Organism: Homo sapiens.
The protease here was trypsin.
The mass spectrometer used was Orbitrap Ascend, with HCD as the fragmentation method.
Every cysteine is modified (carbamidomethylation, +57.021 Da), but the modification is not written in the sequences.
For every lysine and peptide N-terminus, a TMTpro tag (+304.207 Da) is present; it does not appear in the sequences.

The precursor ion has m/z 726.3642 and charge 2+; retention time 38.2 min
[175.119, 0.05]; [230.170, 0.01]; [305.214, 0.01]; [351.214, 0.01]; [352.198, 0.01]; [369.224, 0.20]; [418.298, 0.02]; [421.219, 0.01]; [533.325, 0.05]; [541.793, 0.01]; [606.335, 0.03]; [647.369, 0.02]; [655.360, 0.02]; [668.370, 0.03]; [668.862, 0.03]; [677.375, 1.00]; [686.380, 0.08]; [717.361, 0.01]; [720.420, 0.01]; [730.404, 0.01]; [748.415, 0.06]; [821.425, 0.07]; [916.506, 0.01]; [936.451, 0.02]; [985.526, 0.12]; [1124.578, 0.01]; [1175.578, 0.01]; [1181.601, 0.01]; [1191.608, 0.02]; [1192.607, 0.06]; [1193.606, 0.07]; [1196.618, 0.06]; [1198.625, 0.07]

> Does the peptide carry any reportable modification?
Yes - phosphorylation on S7.

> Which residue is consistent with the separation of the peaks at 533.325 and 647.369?
gap=114.044; residue=asparagine (N); residue mass=114.043

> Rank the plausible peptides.
LDNTPAS[Phospho]PPR (confidence 0.99)

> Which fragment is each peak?
y1 175.119
y3 369.224
b1 418.298
b2 533.325
b3 647.369
b4 748.415
b6 916.506
y3-H2O 351.214
y3-NH3 352.198
y6-H3PO4 606.335
y8-H3PO4 821.425
y9-H3PO4 936.451
b4-H2O 730.404
b7-H3PO4 985.526
a4 720.420
precursor-H3PO4²⁺ 677.375
precursor-H2O²⁺ 717.361
cleaved tag 305.214

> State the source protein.
Transforming acidic coiled-coil-containing protein 2 (TACC2, O95359), residues 2311 to 2320.